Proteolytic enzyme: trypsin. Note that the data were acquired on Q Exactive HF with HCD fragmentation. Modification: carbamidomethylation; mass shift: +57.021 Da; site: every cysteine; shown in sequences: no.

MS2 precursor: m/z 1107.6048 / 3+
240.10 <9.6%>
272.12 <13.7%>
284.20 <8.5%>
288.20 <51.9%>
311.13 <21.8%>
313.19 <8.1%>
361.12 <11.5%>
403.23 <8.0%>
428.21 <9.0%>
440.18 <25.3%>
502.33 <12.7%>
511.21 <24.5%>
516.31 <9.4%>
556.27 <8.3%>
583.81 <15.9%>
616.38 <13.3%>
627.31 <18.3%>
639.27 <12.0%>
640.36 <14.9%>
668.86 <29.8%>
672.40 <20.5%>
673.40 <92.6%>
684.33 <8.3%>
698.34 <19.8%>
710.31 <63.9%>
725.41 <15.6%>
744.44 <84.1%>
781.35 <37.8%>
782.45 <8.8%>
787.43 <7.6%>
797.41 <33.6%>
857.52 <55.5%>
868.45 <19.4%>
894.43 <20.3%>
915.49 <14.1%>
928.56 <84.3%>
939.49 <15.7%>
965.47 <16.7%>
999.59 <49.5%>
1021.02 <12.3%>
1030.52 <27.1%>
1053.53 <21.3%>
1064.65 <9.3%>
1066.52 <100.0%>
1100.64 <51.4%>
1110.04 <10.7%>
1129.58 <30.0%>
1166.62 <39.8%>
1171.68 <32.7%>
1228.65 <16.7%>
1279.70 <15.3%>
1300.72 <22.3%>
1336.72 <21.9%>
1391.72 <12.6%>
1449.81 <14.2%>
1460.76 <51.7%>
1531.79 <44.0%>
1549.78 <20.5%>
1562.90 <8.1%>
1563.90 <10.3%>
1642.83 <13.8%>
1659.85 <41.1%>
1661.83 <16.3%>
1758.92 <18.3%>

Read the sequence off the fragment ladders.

Neutral mass 3319.793 Da (precursor m/z 1107.6048, 3+).

We read the y series from the C-terminus, starting from water plus a proton (19.018):
y2 288.20: +269.18 = possibly L/I + R (order not shown)
y4 502.33: +214.13 = possibly L/I + T (order not shown)
y5 616.38: +114.05 = N
y6 673.40: +57.02 = G
y7 744.44: +71.04 = A
y8 857.52: +113.08 = L/I
y9 928.56: +71.04 = A
y10 999.59: +71.03 = A
y11 1100.64: +101.05 = T
y12 1171.68: +71.04 = A
y13 1300.72: +129.04 = E
y14 1460.76: +160.04 = C(+57.02)
y15 1531.79: +71.03 = A
y16 1659.85: +128.06 = Q
y17 1758.92: +99.07 = V
Last y ion to MH+: 1561.88 = a stretch of undetermined residues

b ions, from the N-terminus, starting at a proton (1.007):
b(n) 313.19: +312.18 = perhaps R + R
b(n) 428.21: +115.02 = D
b(n) 627.31: +199.10 = possibly A + Q (order not shown)
b(n) 698.34: +71.03 = A
b(n) 797.41: +99.07 = V
b(n) 868.45: +71.04 = A
b(n) 939.49: +71.04 = A
b(n) 1053.53: +114.04 = N
b(n) 1166.62: +113.09 = L/I
b(n) 1279.70: +113.08 = L/I
b(n) 1336.72: +57.02 = G
b(n) 1449.81: +113.09 = L/I
b(n) 1562.90: +113.09 = L/I

Result: (312.18 Da)D(199.10 Da)AVAANLLGLLVQACEATAALAGN(214.13 Da)(269.18 Da), incomplete where a mass is shown. L stands for leucine or isoleucine, which have the same mass.

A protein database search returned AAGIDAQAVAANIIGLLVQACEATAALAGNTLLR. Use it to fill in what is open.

AAGI accounts for the 312.18 gap (calc. 312.180).
AQ accounts for the 199.10 gap (calc. 199.096).
TL accounts for the 214.13 gap (calc. 214.132).
LR accounts for the 269.18 gap (calc. 269.185).
The whole peptide comes to 3319.792 Da, against 3319.793 measured.

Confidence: very high
Annotation: int. IIG = 284.20 | y2 = 288.20 | b4 = 313.19 | int. ACE = 361.12 | b5 = 428.21 | y4 = 502.33 | y5 = 616.38 | b7 = 627.31 | y6 = 673.40 | b8 = 698.34 | y7 = 744.44 | b9 = 797.41 | y8 = 857.52 | b10 = 868.45 | y9 = 928.56 | b11 = 939.49 | y10 = 999.59 | b12 = 1053.53 | y11 = 1100.64 | b13 = 1166.62 | y12 = 1171.68 | b14 = 1279.70 | y13 = 1300.72 | b15 = 1336.72 | b16 = 1449.81 | y14 = 1460.76 | y15 = 1531.79 | b17 = 1562.90 | b17 13C = 1563.90 | y16-NH3 = 1642.83 | y16 = 1659.85 | y17 = 1758.92